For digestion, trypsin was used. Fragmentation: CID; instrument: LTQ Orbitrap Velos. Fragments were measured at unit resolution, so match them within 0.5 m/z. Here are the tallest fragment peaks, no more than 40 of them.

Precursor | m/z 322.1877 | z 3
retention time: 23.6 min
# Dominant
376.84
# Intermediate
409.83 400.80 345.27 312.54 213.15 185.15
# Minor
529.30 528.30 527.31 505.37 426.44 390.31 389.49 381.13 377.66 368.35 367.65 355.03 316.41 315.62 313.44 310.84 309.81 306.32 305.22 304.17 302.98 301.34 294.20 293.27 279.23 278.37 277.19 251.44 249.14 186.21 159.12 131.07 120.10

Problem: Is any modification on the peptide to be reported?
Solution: No modification to report.

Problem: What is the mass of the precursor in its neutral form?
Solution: By the relation M = (m/z − 1.00728) × 3, M is 963.541 Da.

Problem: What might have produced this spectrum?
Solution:
- LVPEHIEK (confidence 95%)

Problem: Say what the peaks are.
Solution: a2+ 185.15; b2+ 213.15; prec-H2O+++ 316.41; b6++ 345.27; y6++ 376.84; b7-H2O++ 400.80; b7++ 409.83

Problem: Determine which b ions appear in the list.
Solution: b2, b6 and b7.

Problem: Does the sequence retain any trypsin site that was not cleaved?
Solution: None present.

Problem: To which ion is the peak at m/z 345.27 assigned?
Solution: Assignment for m/z 345.27: b6++, i.e. the first 6 residues (LVPEHI), charge 2+.